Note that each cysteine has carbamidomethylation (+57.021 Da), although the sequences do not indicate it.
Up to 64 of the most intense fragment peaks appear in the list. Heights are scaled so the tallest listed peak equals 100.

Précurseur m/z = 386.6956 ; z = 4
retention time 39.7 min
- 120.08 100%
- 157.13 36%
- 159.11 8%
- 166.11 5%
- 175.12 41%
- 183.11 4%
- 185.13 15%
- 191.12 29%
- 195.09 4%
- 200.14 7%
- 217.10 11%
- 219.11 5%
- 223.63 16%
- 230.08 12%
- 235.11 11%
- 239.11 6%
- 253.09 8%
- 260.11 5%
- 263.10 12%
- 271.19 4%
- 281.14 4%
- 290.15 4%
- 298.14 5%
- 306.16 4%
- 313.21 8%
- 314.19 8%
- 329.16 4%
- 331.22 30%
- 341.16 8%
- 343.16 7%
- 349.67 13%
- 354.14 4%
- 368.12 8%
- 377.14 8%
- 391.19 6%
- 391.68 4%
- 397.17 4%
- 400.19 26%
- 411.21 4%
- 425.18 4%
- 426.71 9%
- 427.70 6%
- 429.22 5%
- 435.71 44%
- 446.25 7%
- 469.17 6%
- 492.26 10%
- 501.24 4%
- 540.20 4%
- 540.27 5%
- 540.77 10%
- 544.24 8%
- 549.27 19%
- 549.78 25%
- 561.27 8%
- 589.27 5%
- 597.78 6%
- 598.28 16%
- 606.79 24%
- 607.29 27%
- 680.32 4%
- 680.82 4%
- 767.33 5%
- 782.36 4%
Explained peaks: 120.08 immonium F, 157.13 a2, 166.11 y2++, 175.12 y1, 185.13 b2, 191.12 internal-AF-CO, 219.11 internal-AF, 223.63 y3++, 230.08 internal-DN, 235.11 internal-FD-CO, 239.11 internal-TH, 253.09 internal-HD, 263.10 internal-FD, 281.14 y4++, 313.21 y2-H2O, 314.19 b3-H2O, 331.22 y2, 341.16 y5-NH3++, 343.16 internal-DNL, 349.67 y5++, 354.14 internal-THD, 368.12 internal-HDD, 377.14 internal-FDN, 391.19 y6-H2O++, 391.68 y6-NH3++, 400.19 y6++, 425.18 internal-ATHD, 426.71 y7-H2O++, 435.71 y7++, 446.25 y3, 469.17 internal-THDD, 492.26 b9++, 540.27 y9-H2O++, 544.24 b5-NH3, 549.27 y9++, 549.78 y9++ isotope, 561.27 b5, 597.78 y10-H2O++, 606.79 y10++, 607.29 y10++ isotope, 680.32 y11++, 680.82 y11++ isotope, 782.36 y6-NH3
Peptide: LAFDNLATHDDRR (99%)
Calculated monoisotopic mass: 1542.7539 Da; Precursor mass error: -0.4 ppm; Share of listed intensity explained: 84%; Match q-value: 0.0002; Source protein: Uncharacterized protein Rv2047c (Rv2047c, P9WIH5); Location: 465-477; Observed mass: 1542.753 Da; Order not shown by the fragments: L1-A2

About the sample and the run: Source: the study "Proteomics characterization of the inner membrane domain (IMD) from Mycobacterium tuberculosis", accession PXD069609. Origin (species): Mycobacterium tuberculosis TBR27. Sample conditions: material: inner membrane domain fraction; medium: Middlebrook 7H9 with OADC. Enzyme: trypsin. MS used: Q Exactive.